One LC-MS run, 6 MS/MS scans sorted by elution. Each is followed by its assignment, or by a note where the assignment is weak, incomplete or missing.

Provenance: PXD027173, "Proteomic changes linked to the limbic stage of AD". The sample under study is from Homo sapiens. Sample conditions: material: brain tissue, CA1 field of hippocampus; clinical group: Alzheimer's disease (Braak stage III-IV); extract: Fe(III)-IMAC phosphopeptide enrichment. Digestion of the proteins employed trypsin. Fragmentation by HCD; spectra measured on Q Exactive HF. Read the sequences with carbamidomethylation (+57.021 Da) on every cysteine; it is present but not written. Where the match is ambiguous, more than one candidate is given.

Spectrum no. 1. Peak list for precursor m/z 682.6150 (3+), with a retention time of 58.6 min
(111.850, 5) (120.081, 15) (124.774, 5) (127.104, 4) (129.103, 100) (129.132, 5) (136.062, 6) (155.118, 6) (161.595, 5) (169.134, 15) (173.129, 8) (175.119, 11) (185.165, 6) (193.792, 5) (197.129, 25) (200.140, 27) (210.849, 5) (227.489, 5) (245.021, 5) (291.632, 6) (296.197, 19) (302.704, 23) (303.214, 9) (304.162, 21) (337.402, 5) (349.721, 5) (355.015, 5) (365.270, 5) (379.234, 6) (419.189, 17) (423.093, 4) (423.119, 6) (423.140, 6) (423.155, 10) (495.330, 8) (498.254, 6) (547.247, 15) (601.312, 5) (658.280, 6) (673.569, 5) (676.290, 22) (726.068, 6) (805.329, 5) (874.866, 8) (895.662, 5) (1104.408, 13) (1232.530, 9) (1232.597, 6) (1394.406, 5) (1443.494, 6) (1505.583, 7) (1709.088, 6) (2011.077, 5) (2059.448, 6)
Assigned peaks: {"120.081": "F immonium", "175.119": "y1", "200.140": "b2", "296.197": "int. PVV", "304.162": "y2", "379.234": "b4-NH3", "419.189": "y3", "495.330": "b5", "498.254": "int. PVVSD", "547.247": "y4", "658.280": "y5-H2O", "676.290": "y5", "805.329": "y6", "874.866": "y15-H3PO4 2+", "1104.408": "y9-H3PO4"}
Call: AKPVVSDFDS(ph)DEEQDER, probability 0.90; else AKPVVS(ph)DFDSDEEQDER, probability 0.10
The fragments leave the site open.
Taxon: Homo sapiens

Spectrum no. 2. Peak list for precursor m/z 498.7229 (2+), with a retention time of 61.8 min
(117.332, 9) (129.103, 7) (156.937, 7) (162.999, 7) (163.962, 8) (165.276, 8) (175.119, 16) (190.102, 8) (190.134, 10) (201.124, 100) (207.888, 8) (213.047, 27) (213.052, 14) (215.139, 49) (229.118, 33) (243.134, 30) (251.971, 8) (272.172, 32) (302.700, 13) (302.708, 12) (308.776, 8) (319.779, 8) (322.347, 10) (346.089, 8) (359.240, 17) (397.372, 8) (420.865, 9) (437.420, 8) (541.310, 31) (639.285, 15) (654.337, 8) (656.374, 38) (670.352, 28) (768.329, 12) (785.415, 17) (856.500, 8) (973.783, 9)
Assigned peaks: {"175.119": "y1", "201.124": "a2", "215.139": "int. LE-CO", "229.118": "b2", "243.134": "int. LE", "272.172": "y2", "541.310": "y5-H3PO4", "639.285": "y5", "670.352": "y6-H3PO4", "768.329": "y6"}
Call: DLESLS(ph)PR, probability 0.65; else DLES(ph)LSPR, probability 0.30
The fragments leave the site open.
Taxon: Homo sapiens

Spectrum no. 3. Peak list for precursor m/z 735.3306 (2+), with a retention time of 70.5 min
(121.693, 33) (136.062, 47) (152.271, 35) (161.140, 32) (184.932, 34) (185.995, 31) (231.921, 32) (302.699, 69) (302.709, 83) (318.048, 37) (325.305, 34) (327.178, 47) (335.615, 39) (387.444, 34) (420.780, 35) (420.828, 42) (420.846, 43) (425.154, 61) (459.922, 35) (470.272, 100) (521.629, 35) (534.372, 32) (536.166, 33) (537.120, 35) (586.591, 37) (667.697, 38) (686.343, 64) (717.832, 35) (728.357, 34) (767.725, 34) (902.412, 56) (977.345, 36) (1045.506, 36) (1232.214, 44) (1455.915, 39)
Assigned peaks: {"327.178": "b3-H3PO4", "425.154": "b3", "470.272": "y4", "686.343": "p-H3PO4 2+", "902.412": "b8-H3PO4", "1045.506": "y9"}
Call: SRT(ph)PSLPT(ph)PPTR, probability 0.40; else S(ph)RTPSLPT(ph)PPTR, probability 0.15; else SRT(ph)PS(ph)LPTPPTR, probability 0.05
The fragments leave the site open.

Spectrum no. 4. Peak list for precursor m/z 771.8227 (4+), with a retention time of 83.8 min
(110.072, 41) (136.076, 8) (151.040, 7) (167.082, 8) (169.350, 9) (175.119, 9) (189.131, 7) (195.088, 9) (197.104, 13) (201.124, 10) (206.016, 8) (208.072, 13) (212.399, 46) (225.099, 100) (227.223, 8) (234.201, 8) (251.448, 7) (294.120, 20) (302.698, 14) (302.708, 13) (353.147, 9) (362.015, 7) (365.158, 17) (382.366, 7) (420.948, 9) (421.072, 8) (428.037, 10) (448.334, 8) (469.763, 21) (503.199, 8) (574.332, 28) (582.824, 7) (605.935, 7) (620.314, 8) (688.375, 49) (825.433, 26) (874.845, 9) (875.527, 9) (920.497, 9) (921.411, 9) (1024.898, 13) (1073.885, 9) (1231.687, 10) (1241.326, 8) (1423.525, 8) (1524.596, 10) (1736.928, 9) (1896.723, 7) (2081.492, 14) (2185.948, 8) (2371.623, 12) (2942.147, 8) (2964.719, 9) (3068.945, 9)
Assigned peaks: {"110.072": "H immonium", "175.119": "y1", "197.104": "a2", "225.099": "b2", "294.120": "b3-H3PO4", "365.158": "b4-H3PO4", "469.763": "y8 2+", "574.332": "y5", "688.375": "y6", "825.433": "y7", "874.845": "b15-H3PO4 2+", "1024.898": "b19-H3PO4 2+", "1073.885": "b19 2+"}
Call: SHS(ph)ANDSEEFFREDDGGADLHNATNLR, probability 0.75; else SHSANDS(ph)EEFFREDDGGADLHNATNLR, probability 0.10
The fragments leave the site open.
Taxon: Homo sapiens

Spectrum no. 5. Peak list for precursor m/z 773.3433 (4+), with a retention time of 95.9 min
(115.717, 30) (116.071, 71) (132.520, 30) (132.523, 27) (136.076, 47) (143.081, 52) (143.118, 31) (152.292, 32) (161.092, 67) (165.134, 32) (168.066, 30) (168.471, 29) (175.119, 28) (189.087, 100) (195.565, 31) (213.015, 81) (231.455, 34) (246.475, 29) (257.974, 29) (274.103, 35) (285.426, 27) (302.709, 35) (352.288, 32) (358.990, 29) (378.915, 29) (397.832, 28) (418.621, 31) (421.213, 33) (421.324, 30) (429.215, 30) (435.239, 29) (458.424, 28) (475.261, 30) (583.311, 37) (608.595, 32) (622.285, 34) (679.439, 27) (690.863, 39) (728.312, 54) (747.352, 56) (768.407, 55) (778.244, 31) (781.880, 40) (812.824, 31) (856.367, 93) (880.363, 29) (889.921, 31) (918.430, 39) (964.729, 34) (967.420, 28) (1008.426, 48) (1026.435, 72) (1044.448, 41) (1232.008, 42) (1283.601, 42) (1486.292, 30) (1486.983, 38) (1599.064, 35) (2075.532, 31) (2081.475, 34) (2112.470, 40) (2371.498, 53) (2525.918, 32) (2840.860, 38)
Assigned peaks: {"161.092": "a2", "175.119": "y1", "189.087": "b2", "274.103": "int. GDT", "475.261": "y4", "768.407": "y7", "781.880": "y15-H3PO4 2+", "889.921": "y17-H3PO4 2+", "918.430": "y18-H3PO4 2+", "967.420": "y18 2+", "1026.435": "b11-H2O", "1044.448": "b11", "1283.601": "y12"}
Call: STPTAEAEEAGIGDTPS(ph)LEDEAAGHVTQAR, probability 0.80; else STPTAEAEEAGIGDT(ph)PSLEDEAAGHVTQAR, probability 0.05
The fragments leave the site open.
Taxon: Homo sapiens

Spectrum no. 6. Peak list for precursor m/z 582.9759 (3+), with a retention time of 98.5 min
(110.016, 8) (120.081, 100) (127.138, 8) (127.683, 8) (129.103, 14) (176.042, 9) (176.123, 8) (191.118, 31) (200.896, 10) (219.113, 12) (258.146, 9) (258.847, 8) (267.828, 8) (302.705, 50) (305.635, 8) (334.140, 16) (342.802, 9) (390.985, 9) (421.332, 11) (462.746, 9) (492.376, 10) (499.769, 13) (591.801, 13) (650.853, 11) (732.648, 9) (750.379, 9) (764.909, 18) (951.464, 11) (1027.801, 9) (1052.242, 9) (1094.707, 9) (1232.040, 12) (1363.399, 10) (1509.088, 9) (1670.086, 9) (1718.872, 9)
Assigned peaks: {"120.081": "F immonium", "191.118": "a2", "219.113": "b2", "334.140": "b3", "650.853": "y12 2+", "764.909": "y14 2+"}
Call: FADLTDAAARNAELLR, probability 0.60